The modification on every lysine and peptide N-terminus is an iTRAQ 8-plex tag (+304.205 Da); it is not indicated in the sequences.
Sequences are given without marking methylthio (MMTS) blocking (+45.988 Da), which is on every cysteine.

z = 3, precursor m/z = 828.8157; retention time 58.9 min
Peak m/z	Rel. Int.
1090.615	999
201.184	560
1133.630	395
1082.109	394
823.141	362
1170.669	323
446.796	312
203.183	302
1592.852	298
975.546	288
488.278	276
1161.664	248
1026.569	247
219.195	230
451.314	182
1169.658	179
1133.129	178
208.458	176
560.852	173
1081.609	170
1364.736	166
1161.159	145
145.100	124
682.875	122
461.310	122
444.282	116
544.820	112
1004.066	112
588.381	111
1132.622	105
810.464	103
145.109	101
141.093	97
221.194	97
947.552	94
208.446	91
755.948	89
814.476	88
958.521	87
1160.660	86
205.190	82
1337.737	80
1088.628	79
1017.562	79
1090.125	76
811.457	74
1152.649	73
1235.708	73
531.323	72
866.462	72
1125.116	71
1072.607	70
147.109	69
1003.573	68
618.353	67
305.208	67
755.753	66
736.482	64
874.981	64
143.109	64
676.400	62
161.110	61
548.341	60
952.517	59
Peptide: RSQLGEIFELDRATLK (confidence 0.99)
PTMs: only the fixed ones | Mass error: -2.8 ppm | Explained intensity: 34% | Bond coverage: 10 of 15 | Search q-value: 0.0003 | Precursor neutral mass: 2483.425 Da | Stretches of unproven order: L4-E6, L10-D11, A13-L15
Peak annotations: y5²⁺ 446.80, y1 451.31, b1 461.31, b6²⁺ 488.28, b2-NH3 531.32, b7²⁺ 544.82, b2 548.34, y7²⁺ 560.85, b8²⁺ 618.35, b3 676.40, b9²⁺ 682.88, y4 736.48, y11-NH3²⁺ 811.46, precursor-NH3³⁺ 823.14, b12-NH3²⁺ 866.46, b12²⁺ 874.98, a6 947.55, b14-NH3²⁺ 952.52, b6-NH3 958.52, b6 975.55, b15²⁺ 1017.56, b7 1088.63, b8 1235.71, b9 1364.74, b11 1592.85

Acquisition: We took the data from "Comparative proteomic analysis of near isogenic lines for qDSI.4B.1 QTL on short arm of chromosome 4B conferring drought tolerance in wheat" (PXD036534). Species: Triticum aestivum. Recorded for this sample: strain: near-isogenic line pair qDSI.4B.1-8; material: flag leaf; time: 7 days after anthesis; fraction: 8. Digestion enzyme: trypsin. The spectra were recorded on Q Exactive HF.